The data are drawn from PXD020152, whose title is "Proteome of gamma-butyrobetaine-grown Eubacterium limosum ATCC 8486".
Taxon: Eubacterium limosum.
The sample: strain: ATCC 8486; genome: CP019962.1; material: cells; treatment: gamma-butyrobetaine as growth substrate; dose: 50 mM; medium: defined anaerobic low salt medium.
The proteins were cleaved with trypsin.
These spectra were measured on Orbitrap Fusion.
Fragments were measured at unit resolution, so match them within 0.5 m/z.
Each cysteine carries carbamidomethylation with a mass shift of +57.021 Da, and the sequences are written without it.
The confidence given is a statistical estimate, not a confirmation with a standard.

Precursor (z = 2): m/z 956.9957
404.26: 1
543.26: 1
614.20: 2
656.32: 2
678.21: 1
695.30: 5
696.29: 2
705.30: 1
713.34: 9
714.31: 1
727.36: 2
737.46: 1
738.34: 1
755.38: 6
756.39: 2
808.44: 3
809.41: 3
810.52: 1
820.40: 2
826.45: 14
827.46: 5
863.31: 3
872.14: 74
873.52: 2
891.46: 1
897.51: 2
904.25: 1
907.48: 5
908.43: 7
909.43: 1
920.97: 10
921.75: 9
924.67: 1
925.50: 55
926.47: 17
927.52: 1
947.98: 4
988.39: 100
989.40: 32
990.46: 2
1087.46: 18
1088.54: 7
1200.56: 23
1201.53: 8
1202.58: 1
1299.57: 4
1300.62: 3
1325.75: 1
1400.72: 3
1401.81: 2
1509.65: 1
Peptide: AVPNMTVLVPADATETQR - 99%
Modified residues: none | Formula: C81H137N23O28S | Calculated mass: 1911.9724 Da | Share of listed intensity explained: 87% | Bond coverage: 7 of 17
Annotation: y9 at 988.39, y16++ at 872.14, b9 at 925.50, y9 isotope at 989.40, y11 at 1200.56, y10 at 1087.46, b9 isotope at 926.47, b8 at 826.45, b7 at 713.34, y11 isotope at 1201.53, y10 isotope at 1088.54, b9-NH3 at 908.43, b8 isotope at 827.46, b9-H2O at 907.48, b7-H2O at 695.30, y12 at 1299.57, precursor-H2O++ at 947.98, b8-H2O at 808.44, y12 isotope at 1300.62, y13 at 1400.72, a9 at 897.51, y13 isotope at 1401.81, b7 isotope at 714.31, b9-NH3 isotope at 909.43, y6 at 705.30